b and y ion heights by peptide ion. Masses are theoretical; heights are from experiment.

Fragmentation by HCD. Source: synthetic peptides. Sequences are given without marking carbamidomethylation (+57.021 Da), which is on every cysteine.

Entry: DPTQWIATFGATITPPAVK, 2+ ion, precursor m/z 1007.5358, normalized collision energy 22
(147.113 7) "y1+"
(442.193 11) "b4+"
(511.324 100) "y5+"
(612.372 40) "y6+"
(628.273 28) "b5+"
(741.357 39) "b6+"
(812.394 26) "b7+"
(826.503 11) "y8+"
(897.540 7) "y9+"
(913.441 10) "b8+"
(954.562 54) "y10+"
(1060.510 12) "b9+"
(1101.630 26) "y11+"
(1188.568 11) "b11+"
(1202.678 33) "y12+"
(1273.715 54) "y13+"
(1386.799 33) "y14+"
(1503.748 40) "b14+"
(1572.878 25) "y15+"

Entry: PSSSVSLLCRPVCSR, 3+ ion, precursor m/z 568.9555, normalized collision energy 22
(175.119 4) "y1+"
(185.092 22) "b2+"
(272.124 4) "b3+"
(359.156 4) "b4+"
(458.225 6) "b5+"
(467.721 5) "y7++"
(524.263 8) "y8++"
(544.282 3) "b10++"
(580.805 6) "y9++"
(618.303 4) "y5+"
(624.321 46) "y10++"
(673.855 14) "y11++"
(717.371 22) "y12++"
(760.887 98) "y13++"
(804.403 100) "y14++"

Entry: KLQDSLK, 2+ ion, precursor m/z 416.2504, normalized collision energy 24
(147.113 49) "y1+"
(242.186 7) "b2+"
(260.197 5) "y2+"
(347.229 37) "y3+"
(352.203 1) "y6++"
(370.245 2) "b3+"
(462.256 10) "y4+"
(485.272 29) "b4+"
(572.304 13) "b5+"
(590.314 53) "y5+"
(685.388 28) "b6+"
(703.398 100) "y6+"

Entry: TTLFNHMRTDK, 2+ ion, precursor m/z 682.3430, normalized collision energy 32
(147.113 18) "y1+"
(203.103 62) "b2+"
(316.187 26) "b3+"
(363.187 11) "y3+"
(394.198 11) "y6++"
(451.219 20) "y7++"
(463.255 6) "b4+"
(501.253 10) "b8++"
(519.289 28) "y4+"
(524.753 49) "y8++"
(551.777 4) "b9++"
(577.298 3) "b5+"
(581.295 81) "y9++"
(609.290 54) "b10++"
(631.819 41) "y10++"
(650.329 61) "y5+"
(714.357 14) "b6+"
(787.388 66) "y6+"
(845.397 6) "b7+"
(901.431 100) "y7+"
(1001.499 7) "b8+"
(1048.499 92) "y8+"
(1161.583 41) "y9+"
(1217.573 11) "b10+"
(1262.631 3) "y10+"